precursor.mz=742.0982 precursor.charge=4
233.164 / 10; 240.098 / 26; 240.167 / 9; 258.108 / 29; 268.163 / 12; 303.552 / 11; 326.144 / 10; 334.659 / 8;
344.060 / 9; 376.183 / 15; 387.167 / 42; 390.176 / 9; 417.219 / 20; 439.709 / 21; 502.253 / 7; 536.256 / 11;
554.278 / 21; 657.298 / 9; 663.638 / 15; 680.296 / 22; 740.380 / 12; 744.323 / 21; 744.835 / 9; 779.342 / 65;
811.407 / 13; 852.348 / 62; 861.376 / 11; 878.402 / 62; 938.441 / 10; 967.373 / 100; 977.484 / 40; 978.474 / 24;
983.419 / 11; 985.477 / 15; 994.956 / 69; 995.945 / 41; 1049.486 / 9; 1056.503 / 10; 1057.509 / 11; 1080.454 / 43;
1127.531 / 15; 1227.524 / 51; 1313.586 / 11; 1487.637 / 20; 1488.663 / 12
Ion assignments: {"417.22": "y4", "554.28": "y5", "740.38": "y7", "811.41": "y8", "985.48": "y9", "1056.50": "y10", "1127.53": "y11", "1313.59": "y13", "657.30": "y13 2+", "1487.64": "y14", "744.32": "y14 2+", "861.38": "y16 2+", "994.96": "y19 2+", "663.64": "y19 3+", "536.26": "b5", "326.14": "b6 2+", "779.34": "b7", "390.18": "b7 2+", "878.40": "b8", "439.71": "b8 2+", "977.48": "b9", "1057.51": "b10-NH3", "240.10": "int(GEA-H2O)", "258.11": "int(GEA)", "268.16": "int(PGL)"}
Assignment: HVNGQDQVVPGLYAC(pam)GEAAC(pam)ASVHGANR
Probability correct: 99%
Monoisotopic mass: 2964.3719 Da
Mass error: -2.8 ppm
Explained intensity: 53%
Backbone bonds with an ion: 15 of 27
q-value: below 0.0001
Order not fixed by the main ion series: H1-Q5, P10-L12, Y13-A14, G16-E17, S22-V23, G25-R28

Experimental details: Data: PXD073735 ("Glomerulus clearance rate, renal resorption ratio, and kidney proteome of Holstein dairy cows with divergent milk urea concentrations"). Origin (species): Bos taurus. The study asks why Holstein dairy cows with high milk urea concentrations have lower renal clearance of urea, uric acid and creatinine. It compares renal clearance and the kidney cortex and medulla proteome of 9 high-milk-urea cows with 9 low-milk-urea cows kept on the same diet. Sample conditions: strain: German Holstein; material: kidney cortex and medulla; medium: total mixed ration, 15% crude protein. Digestion was done with trypsin. Data acquired on Q Exactive HF.